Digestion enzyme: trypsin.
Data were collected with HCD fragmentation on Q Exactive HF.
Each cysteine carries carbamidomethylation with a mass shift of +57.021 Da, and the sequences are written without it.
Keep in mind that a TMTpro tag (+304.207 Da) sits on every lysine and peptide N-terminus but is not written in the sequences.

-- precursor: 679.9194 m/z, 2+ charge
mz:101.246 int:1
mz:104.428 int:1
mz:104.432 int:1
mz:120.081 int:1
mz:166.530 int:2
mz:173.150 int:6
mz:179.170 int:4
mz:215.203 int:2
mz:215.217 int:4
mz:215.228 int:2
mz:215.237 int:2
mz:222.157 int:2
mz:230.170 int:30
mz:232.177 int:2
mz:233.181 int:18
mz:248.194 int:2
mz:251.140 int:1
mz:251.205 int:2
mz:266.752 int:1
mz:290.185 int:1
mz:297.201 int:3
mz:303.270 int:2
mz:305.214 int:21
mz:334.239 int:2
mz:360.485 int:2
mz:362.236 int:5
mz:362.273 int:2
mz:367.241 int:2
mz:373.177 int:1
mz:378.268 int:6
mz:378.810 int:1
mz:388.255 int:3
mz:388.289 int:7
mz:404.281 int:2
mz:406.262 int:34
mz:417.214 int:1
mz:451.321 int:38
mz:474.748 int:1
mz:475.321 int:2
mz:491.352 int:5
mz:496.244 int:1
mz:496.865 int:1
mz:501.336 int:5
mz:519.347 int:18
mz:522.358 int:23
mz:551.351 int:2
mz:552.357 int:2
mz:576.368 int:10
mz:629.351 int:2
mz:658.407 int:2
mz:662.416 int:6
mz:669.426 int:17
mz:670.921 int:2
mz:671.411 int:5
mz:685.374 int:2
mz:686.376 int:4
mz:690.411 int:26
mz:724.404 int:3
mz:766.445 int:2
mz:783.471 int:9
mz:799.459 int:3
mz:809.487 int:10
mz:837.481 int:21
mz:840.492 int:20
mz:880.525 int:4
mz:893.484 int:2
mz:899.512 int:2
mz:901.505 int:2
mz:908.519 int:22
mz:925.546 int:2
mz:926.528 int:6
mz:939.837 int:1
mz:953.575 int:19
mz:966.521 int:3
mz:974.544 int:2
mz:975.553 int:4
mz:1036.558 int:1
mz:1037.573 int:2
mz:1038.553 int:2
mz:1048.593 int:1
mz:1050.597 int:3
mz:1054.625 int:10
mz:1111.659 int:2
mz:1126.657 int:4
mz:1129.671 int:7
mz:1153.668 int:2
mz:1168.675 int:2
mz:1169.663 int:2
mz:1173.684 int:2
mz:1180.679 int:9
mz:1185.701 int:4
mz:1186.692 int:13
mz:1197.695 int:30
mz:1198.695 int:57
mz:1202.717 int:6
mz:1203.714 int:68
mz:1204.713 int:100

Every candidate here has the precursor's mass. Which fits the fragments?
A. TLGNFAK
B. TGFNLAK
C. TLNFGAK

Candidate A, TLGNFAK. Matched fragment ions of the b and y series: 12 for A, 7 for B and 8 for C.

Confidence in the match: 0.99
Fragment matches: y1 451.321, b1 406.262, b4 690.411, y2 522.358, b6 908.519, b5 837.481, tag ion 305.214, y5 840.492, y6 953.575, b2 519.347, y3 669.426, a5 809.487, b3 576.368, y4 783.471, a1 378.268, a4 662.416, precursor-NH3(2+) 671.411, b2-H2O 501.336, a2 491.352, a6 880.525, y4-NH3 766.445, imm F 120.081